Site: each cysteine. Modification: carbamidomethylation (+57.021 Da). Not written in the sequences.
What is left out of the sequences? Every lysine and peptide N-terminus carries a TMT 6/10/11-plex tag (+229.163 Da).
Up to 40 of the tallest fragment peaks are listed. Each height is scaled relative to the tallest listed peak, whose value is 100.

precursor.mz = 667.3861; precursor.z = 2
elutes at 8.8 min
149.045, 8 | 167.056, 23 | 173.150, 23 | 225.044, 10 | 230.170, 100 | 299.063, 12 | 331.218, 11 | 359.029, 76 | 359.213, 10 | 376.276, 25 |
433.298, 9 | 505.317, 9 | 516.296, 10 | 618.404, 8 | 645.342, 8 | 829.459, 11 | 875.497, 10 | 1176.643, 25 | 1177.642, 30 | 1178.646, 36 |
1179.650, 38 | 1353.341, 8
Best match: TQGEALEK 99%
Chemical formula: C52[13C]8H102N12[15N]2O19
Matched intensity: 38%
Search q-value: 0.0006
Observed mass: 1332.758 Da
Residues whose order the peaks leave open: none
Ions assigned: 376.276 [y1] | 505.317 [y2] | 618.404 [y3] | 875.497 [y6] | 331.218 [b1] | 516.296 [b3] | 645.342 [b4] | 829.459 [b6] | 230.170 [tag ion]

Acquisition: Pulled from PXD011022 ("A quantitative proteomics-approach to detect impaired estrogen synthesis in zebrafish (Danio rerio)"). The sample is from Danio rerio. Recorded for this sample: material: liver; time: 21 days exposure. Proteins were digested with trypsin. Acquired on Q Exactive.